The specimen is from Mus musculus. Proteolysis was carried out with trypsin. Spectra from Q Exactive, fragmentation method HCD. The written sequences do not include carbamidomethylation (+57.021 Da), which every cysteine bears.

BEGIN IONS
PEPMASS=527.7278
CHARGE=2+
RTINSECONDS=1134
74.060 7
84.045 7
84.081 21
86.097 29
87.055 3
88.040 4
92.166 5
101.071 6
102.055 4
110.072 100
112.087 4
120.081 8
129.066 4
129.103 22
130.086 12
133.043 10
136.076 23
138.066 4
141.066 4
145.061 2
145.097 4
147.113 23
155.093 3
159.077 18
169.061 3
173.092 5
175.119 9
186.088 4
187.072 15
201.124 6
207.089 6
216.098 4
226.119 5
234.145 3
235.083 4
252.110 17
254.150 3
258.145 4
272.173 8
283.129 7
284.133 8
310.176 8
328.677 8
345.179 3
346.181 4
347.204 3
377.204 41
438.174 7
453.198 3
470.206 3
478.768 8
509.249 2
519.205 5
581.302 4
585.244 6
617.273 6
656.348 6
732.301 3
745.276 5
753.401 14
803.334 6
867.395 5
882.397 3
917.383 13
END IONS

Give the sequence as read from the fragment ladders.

Precursor at m/z 527.7278 and 2+, hence neutral mass 1053.441 Da.

Here is the y series, read from the C-terminus and starting from water plus a proton (19.018):
y1 147.113: +128.095 = K
y2 310.176: +163.063 = Y
y3 470.206: +160.030 = C(+57.02)
y4 617.273: +147.067 = F
y5 732.301: +115.028 = D
y6 803.334: +71.033 = A
y7 917.383: +114.049 = N
Remainder from the last y ion to MH+: 137.07 = H

Reading from the N-terminal end, the b series starts at a proton (1.007):
b2 252.110: +251.103 = a gap that fits H + N (order open)
b 438.174: +186.064 = a gap that fits W, or A + D, or E + G (order open)
b 585.244: +147.070 = F
b 745.276: +160.032 = C(+57.02)
MH+ minus water minus the last b ion: 291.16 = a gap that fits K + Y (order open)

Match = HNADFCYK, mass (calc.) = 1053.434 Da.

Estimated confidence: very high
Assigned peaks:
110.072,imm(H)
136.076,imm(Y)
147.113,y1
129.103,y1-H2O
84.081,imm(K-NH3)
159.077,internal AD-CO
252.110,b2
187.072,internal AD
917.383,y7
130.086,y1-NH3
133.043,imm(C(cam))
310.176,y2
120.081,imm(F)
438.174,b4
617.273,y4
803.334,y6
585.244,b5
745.276,b6
519.205,p-NH3++
235.083,b2-NH3
186.088,internal NA
88.040,imm(D)
732.301,y5
470.206,y3
87.055,imm(N)